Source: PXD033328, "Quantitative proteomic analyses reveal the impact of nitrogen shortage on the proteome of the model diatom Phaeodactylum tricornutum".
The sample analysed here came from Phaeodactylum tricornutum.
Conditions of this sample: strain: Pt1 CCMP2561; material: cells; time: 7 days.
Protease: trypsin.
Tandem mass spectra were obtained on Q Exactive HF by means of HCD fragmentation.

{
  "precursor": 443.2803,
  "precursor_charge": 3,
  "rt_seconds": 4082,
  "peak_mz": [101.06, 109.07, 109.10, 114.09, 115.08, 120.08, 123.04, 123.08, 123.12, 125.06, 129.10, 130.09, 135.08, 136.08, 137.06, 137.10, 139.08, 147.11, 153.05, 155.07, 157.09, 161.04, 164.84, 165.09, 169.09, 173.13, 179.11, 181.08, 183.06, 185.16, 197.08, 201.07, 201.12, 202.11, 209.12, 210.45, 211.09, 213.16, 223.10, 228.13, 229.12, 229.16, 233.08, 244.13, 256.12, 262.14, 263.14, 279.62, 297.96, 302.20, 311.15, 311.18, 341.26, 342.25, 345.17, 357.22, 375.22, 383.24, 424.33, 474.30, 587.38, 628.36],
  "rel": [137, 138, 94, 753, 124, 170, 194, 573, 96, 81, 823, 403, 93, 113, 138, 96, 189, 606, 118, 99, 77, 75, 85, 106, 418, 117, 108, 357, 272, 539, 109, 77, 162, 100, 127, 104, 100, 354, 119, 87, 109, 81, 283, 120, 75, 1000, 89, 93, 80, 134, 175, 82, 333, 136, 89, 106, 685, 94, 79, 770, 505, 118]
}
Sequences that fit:
1) VKEIASLLVLDK	confident
Modified residues: none; Chemical formula: C61H110N14O18; Monoisotopic mass: 1326.8123 Da; Error: +5.1 ppm; Intensity explained: 37%; Cleavages seen: 7 of 11; Neutral mass: 1326.819 Da
Annotated peaks: 147.11 y1, 262.14 y2, 375.22 y3, 474.30 y4, 587.38 y5, 357.22 b3, 628.36 b6, 129.10 y1-H2O, 130.09 y1-NH3, 244.13 y2-H2O